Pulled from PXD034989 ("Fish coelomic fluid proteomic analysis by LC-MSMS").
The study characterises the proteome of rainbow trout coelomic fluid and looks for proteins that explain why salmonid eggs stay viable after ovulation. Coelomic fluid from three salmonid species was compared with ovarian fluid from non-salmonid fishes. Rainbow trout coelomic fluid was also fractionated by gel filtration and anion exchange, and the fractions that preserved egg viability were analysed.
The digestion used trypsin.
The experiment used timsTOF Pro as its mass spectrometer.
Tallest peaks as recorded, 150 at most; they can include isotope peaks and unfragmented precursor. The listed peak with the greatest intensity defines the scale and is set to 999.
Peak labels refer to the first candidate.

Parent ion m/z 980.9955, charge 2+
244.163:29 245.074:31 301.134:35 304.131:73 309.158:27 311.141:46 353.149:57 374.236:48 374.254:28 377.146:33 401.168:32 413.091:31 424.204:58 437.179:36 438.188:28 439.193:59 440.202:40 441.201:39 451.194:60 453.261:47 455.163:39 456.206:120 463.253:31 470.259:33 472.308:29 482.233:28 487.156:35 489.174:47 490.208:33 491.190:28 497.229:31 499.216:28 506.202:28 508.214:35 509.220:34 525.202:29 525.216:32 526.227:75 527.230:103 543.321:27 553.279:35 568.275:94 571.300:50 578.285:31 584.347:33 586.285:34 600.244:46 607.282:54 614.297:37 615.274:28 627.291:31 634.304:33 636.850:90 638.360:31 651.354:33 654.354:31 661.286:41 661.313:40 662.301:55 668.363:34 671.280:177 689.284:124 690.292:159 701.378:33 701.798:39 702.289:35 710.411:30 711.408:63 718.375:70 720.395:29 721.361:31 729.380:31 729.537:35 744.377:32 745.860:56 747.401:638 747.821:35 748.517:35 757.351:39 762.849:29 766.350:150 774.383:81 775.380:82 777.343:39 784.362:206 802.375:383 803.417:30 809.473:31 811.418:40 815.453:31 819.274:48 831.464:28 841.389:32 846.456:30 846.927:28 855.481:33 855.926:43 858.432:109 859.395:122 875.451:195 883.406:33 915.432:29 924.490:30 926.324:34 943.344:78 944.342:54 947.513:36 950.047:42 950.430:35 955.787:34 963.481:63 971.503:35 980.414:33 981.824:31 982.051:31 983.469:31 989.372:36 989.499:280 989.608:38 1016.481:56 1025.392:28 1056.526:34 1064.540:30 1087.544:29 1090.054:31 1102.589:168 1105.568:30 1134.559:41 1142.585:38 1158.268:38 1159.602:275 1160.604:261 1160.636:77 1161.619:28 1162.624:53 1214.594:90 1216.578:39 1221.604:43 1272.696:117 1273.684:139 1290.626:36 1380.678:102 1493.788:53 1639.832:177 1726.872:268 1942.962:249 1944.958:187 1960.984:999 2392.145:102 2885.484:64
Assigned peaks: 374.236 -> y3 +NIK, 747.401 -> y6 +PEF, 875.451 -> y7 +Q, 989.499 -> y8 +N, 1102.589 -> y9 +I, 1159.602 -> y10 +G, 1272.696 -> y11 +I, 636.850 -> y11(2+), 718.375 -> y12(2+) +Y, 1639.832 -> y14 +FG, 1726.872 -> y15 +S, 526.227 -> b5, 689.284 -> b6 +Y, 802.375 -> b7 +I, 859.395 -> b8 +G, 1214.594 -> b11 +INQ, 729.380 -> y6-H2O, 858.432 -> y7-NH3, 971.503 -> y8-H2O, 1142.585 -> y10-NH3, 571.300 -> y10-H2O(2+), 811.418 -> y14-H2O(2+), 304.131 -> b3-H2O, 451.194 -> b4-H2O, 508.214 -> b5-H2O, 671.280 -> b6-H2O, 784.362 -> b7-H2O, 841.389 -> b8-H2O, 774.383 -> a7, 439.193 -> internal FSFG, 1160.604 -> y10 isotope
Top candidate: SFSFGYIGINQPEFNIK (99%)
Calculated mass: 1959.9731 Da; Mass error: +1.7 ppm; Bond coverage: 10 of 16; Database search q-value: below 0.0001